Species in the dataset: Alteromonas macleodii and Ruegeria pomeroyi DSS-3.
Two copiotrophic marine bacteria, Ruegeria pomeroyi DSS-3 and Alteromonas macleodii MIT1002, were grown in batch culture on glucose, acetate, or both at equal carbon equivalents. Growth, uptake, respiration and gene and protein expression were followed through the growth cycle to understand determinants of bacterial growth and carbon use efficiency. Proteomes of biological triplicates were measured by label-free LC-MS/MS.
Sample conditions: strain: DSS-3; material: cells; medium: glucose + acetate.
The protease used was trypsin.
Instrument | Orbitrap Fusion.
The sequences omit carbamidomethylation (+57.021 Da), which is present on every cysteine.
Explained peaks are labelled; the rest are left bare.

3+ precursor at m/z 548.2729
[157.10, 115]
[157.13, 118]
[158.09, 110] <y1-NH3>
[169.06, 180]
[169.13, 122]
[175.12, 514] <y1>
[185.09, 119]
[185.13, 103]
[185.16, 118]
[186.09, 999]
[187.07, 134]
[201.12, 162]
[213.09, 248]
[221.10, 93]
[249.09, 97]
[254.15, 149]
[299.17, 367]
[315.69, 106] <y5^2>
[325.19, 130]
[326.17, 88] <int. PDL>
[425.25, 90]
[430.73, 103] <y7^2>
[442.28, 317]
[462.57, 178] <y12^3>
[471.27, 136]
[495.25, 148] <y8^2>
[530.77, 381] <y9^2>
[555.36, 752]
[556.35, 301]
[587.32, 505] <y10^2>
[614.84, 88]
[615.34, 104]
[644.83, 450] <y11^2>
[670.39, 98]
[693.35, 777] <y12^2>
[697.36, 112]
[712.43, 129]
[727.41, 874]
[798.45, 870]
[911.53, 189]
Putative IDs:
  AGEPDLAETEARLDR (confidence 0.99)
Modified residues: none; Formula: C67H111N21O27; Matched intensity: 31%; Bond coverage: 8 of 14; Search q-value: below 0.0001; Protein: Choline sulfatase (betC-2, Q5LRB5); Protein positions: 432-446; Precursor neutral mass: 1641.797 Da; Stretches of unproven order: A1-E3, T9-E10, A11-D14
Likely also present: ANLAGDLPVAR, charge 2, m/z 548.81; its peaks: 186.09 (b2); 299.17 (b3); 442.28 (y4); 555.36 (y5); 670.39 (y6); 727.41 (y7); 798.45 (y8); 911.53 (y9)